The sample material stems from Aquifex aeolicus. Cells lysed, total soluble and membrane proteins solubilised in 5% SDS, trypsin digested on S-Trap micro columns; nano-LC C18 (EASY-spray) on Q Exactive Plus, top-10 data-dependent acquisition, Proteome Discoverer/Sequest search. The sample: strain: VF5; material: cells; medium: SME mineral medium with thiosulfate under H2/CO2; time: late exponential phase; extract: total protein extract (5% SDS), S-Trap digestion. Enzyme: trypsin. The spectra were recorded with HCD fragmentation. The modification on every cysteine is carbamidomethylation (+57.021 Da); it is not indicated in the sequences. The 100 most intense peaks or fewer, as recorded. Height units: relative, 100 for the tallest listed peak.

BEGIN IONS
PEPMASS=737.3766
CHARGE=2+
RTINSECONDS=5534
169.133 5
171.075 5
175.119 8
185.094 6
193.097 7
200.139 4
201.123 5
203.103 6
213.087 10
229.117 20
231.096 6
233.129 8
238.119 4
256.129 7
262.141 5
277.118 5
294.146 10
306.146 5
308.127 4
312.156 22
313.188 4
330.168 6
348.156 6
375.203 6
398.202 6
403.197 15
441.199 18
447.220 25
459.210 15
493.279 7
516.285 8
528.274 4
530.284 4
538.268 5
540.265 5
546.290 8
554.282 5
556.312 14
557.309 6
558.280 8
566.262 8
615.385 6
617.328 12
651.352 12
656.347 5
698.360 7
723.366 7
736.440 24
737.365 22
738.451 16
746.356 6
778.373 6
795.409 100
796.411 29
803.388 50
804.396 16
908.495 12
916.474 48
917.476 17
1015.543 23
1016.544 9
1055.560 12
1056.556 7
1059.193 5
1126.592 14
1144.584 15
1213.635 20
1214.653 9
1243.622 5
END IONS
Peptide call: ETVEVIGEAVGQDK
Certainty: very strong
PTMs: none | Elemental formula: C62H104N16O25 | Theoretical neutral mass: 1472.7359 Da | Matched intensity: 45% | Species: Aquifex aeolicus | Precursor neutral mass: 1472.739 Da
Fragment annotation:
| m/z | ion |
|---|---|
| 201.123 | int TV |
| 203.103 | a2 |
| 213.087 | b2-H2O |
| 229.117 | int VE |
| 231.096 | b2 |
| 262.141 | y2 |
| 312.156 | b3-H2O |
| 330.168 | b3 |
| 441.199 | b4-H2O |
| 447.220 | y4 |
| 459.210 | b4 |
| 528.274 | y5-H2O |
| 530.284 | a5 |
| 540.265 | b5-H2O |
| 546.290 | y5 |
| 558.280 | b5 |
| 617.328 | y6 |
| 746.356 | y7 |
| 803.388 | y8 |
| 804.396 | y8 isotope |
| 916.474 | y9 |
| 917.476 | y9 isotope |
| 1015.543 | y10 |
| 1016.544 | y10 isotope |
| 1126.592 | y11-H2O |
| 1144.584 | y11 |